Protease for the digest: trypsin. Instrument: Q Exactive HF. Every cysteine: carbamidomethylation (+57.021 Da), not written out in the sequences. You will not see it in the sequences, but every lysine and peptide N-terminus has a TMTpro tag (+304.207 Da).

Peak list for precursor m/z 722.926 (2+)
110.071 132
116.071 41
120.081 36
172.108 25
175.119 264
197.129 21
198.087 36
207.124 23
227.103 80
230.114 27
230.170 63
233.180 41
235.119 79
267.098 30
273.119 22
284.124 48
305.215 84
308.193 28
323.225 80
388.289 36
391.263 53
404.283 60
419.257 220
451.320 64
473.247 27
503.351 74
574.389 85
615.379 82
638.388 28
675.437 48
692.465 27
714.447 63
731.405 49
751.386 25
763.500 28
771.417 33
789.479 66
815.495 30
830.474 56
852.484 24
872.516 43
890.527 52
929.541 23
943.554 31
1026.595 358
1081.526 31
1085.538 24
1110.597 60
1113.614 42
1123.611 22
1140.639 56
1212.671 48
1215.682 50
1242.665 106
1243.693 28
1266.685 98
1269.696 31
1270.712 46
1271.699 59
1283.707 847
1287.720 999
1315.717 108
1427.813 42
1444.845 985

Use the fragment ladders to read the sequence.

Taking the precursor at m/z 722.926 with its charge of 2+, we get a neutral mass of 1443.837 Da.

y series, reading in from the C-terminus, initial value water plus a proton (19.018):
y1 175.119: +156.101 = R
y(n) 731.405: +556.286 = a gap (residues unknown)
y(n) 830.474: +99.069 = V
y(n) 929.541: +99.067 = V
y(n) 1026.595: +97.054 = P
Spacing between the final y ion and MH+: 418.25 = N with the terminal +304.21

For the b series, read from the N-terminus and start from a proton (1.007):
b1 419.257: +418.250 = N with the terminal +304.21
b3 615.379: +196.122 = a gap that fits P + V (order open)
b4 714.447: +99.068 = V
b5 815.495: +101.048 = T
b6 943.554: +128.059 = Q

Across the two ladders, b 943.554 to the complement of y 175.119: 327.18 = a gap (residues unknown)

These singly charged ions give only part of the sequence: NPVVTQ<327.18>R.

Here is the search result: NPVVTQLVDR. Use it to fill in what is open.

327.18 Da is LVD, whose residues add up to 327.179.
The peptide's calculated mass is 1443.837 Da.

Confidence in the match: high
Annotation:
mz,ion
175.119,y1
273.119,y2-17
305.215,tag ion
391.263,a1
419.257,b1
615.379,b3
714.447,b4
731.405,y6
815.495,b5
830.474,y7
929.541,y8
943.554,b6
1026.595,y9
1444.845,parent